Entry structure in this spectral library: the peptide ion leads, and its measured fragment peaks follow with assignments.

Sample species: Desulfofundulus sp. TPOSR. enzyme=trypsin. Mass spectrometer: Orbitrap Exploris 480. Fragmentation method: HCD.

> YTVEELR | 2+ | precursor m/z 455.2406
```text
"101.072","2"
"102.056","2" [immonium E]
"104.053","1"
"110.072","2"
"119.050","3"
"120.081","4"
"129.066","1"
"129.103","6"
"136.076","96" [immonium Y]
"145.098","1"
"147.045","2"
"157.135","2"
"158.093","3" [y1-NH3]
"173.129","7" [int TV-CO]
"175.088","2"
"175.120","10" [y1]
"183.115","2" [int TV-H2O]
"183.150","2"
"192.103","30"
"201.124","4" [int TV]
"202.087","4"
"229.120","2" [int VE]
"230.082","2"
"237.125","41" [a2]
"242.151","2"
"244.167","2"
"247.109","13" [b2-H2O]
"265.119","14" [b2]
"271.179","3" [y2-NH3]
"288.204","17" [y2]
"315.650","1"
"319.155","1"
"323.183","2" [y5^2+]
"327.665","1"
"341.220","2"
"345.205","1"
"346.177","4" [b3-H2O]
"358.161","2" [int VEE]
"377.203","5"
"412.565","1"
"417.248","12" [y3]
"423.724","2"
"434.264","2"
"438.218","8"
"446.238","2" [p-H2O^2+]
"459.206","1"
"528.283","5" [y4-H2O]
"529.266","2" [y4-NH3]
"546.291","49" [y4]
"546.400","2"
"546.449","1"
"569.340","1"
"569.826","5"
"618.344","3"
"628.340","2"
"645.359","100" [y5]
"702.381","3"
"725.434","2"
"728.391","4" [y6-H2O]
"729.385","2" [y6-NH3]
"736.391","1"
"746.408","57" [y6]
"756.392","11"
"781.414","2"
```
Conf.: 99%

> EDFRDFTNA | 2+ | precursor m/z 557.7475
```text
"102.055","23" [a1]
"104.054","9"
"120.081","93" [immonium F]
"124.040","7"
"129.104","13"
"145.062","7"
"158.100","9"
"170.046","19"
"181.062","8"
"186.090","9" [y2-H2O]
"187.073","37" [y2-NH3]
"199.072","17"
"203.123","41"
"204.099","30" [y2]
"216.100","9" [int TN]
"217.083","17" [a2]
"227.067","14" [b2-H2O]
"231.117","12"
"235.110","10"
"242.116","6"
"245.078","12" [b2]
"288.142","31"
"323.137","14" [b5-H2O^2+]
"343.183","9"
"346.143","8"
"382.676","10"
"391.680","10"
"419.205","8" [int DFR]
"424.189","12"
"429.188","6"
"438.188","22"
"447.196","20" [b7-H2O^2+]
"502.245","7"
"530.239","23" [b4-H2O]
"538.280","8"
"566.274","8" [int FRDF]
"600.378","7"
"623.304","8"
"639.328","8"
"645.266","100" [b5-H2O]
"649.312","13"
"663.272","20" [b5]
"667.323","13"
"679.415","6"
"697.428","89"
"723.347","7" [y6]
"764.340","20"
"782.352","38" [a6]
"792.335","66" [b6-H2O]
"810.345","31" [b6]
"849.367","10"
"853.390","8" [y7-NH3]
"865.391","8"
"867.366","16"
"870.415","17" [y7]
"875.376","24"
"883.400","18" [a7]
"885.488","34"
"893.385","51" [b7-H2O]
"897.385","7"
"911.391","40" [b7]
"1008.411","24" [b8-NH3]
"1025.438","11" [b8]
"1026.423","47"
```
Conf.: 99%

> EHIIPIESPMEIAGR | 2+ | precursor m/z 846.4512
```text
"101.072","1"
"102.056","1" [a1]
"110.072","2" [immonium H]
"120.081","1"
"129.103","2"
"131.118","1"
"133.282","2"
"133.296","3"
"133.407","2"
"136.077","3"
"159.077","1"
"175.121","1" [y1]
"183.150","1"
"187.073","2"
"221.104","1"
"242.151","1" [int IAG]
"247.113","1"
"249.100","9" [b2-H2O]
"267.110","32" [b2]
"267.147","2"
"309.157","1"
"316.115","1"
"334.190","1"
"362.185","10" [b3-H2O]
"371.193","1" [int EIAG]
"380.195","61" [b3]
"392.232","4"
"416.265","1" [y4]
"447.272","2"
"465.284","3" [a4]
"475.270","3" [b4-H2O]
"493.279","16" [b4]
"600.310","3" [y11^2+]
"685.863","5"
"699.381","1"
"748.351","2"
"761.439","1"
"773.400","3" [y7]
"786.542","1"
"860.437","6" [y8]
"862.421","1"
"976.465","1"
"987.527","3"
"989.477","3" [y9]
"1011.971","1"
"1018.476","1"
"1027.053","1"
"1044.560","5"
"1045.544","1"
"1062.515","3"
"1102.556","3" [y10]
"1172.617","1"
"1182.613","1"
"1199.616","100" [y11]
"1200.967","2"
"1204.577","1"
"1312.701","17" [y12]
"1370.701","1"
"1425.794","10" [y13]
"1426.777","5"
```
Conf.: 99%